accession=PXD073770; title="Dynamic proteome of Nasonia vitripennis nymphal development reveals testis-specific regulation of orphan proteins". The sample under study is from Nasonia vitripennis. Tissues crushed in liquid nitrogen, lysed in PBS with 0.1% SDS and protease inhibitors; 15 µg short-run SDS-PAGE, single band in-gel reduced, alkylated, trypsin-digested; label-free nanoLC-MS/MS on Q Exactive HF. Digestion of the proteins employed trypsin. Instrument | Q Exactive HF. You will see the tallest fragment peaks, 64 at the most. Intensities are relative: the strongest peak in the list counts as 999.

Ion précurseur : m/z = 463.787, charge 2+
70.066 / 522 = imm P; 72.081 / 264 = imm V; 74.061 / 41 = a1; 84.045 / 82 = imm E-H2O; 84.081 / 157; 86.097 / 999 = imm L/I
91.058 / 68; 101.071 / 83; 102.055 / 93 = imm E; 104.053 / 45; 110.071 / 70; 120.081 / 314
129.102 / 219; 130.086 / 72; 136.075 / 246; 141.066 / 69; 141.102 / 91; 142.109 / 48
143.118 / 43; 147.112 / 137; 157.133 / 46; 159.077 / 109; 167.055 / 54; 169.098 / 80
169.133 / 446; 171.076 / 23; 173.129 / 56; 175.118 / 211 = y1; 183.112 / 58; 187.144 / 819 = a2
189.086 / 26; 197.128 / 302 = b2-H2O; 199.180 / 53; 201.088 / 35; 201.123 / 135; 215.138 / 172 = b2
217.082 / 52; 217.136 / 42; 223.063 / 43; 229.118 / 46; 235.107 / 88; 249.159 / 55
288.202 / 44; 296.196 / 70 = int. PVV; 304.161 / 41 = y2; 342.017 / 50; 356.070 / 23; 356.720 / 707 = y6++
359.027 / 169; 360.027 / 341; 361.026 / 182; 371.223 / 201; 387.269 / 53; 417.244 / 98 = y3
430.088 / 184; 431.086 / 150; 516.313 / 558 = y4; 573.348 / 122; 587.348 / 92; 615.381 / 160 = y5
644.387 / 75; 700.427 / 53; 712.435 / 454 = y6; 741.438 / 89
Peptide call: TLPVVLER
Confidence in the match: high, 99%
Modifications: none | Elemental formula: C42H75N11O12 | Monoisotopic mass: 925.5597 Da | Bonds covered: 6 of 7 | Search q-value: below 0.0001 | Protein's organism: Nasonia vitripennis | Precursor neutral mass: 925.559 Da | Order taken from the database: T1-L2